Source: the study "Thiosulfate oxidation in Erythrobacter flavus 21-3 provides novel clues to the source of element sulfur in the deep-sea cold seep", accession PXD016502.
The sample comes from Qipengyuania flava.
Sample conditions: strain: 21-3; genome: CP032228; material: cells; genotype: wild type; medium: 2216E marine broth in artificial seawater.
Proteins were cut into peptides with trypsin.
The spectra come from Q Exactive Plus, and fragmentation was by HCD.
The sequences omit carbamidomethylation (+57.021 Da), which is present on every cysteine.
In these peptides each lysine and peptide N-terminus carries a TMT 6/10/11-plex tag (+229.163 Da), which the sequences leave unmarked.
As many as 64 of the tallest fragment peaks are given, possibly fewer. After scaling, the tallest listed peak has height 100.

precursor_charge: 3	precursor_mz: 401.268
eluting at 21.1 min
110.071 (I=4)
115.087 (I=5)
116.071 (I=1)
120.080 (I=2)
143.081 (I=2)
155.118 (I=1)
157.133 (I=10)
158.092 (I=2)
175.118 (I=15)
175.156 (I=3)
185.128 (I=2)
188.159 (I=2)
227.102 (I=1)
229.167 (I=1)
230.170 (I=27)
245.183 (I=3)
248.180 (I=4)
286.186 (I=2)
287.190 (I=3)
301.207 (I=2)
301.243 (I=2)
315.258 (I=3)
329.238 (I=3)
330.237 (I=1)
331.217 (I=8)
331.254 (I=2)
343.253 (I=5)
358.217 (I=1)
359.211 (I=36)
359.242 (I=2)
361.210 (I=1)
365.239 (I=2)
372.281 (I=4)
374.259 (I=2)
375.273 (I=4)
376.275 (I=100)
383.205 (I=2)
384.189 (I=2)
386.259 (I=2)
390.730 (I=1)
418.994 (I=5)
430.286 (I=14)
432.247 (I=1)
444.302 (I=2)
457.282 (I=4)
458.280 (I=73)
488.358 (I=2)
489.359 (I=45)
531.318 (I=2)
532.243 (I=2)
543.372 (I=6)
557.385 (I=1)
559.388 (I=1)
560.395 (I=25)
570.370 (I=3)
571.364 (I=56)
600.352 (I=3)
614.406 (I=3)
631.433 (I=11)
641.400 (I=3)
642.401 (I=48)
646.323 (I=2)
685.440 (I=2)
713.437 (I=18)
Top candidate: EVIAALK - almost certain, 99%
Chemical formula: C50[13C]8H102N10[15N]2O14; Theoretical neutral mass: 1200.7848 Da; Explained intensity: 81%; Backbone bonds with an ion: 6 of 6; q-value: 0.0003; Observed mass: 1200.782 Da; Order not fixed by the main ion series: none
Peak identities:
mz,ion
115.087,AA-CO internal
143.081,AA internal
157.133,IA-CO internal
185.128,IA internal
230.170,whole tag
245.183,y2++
331.217,a1
359.211,b1
376.275,y1
430.286,a2
458.280,b2
489.359,y2
543.372,a3
560.395,y3
571.364,b3
614.406,y4-NH3
631.433,y4
642.401,b4
685.440,a5
713.437,b5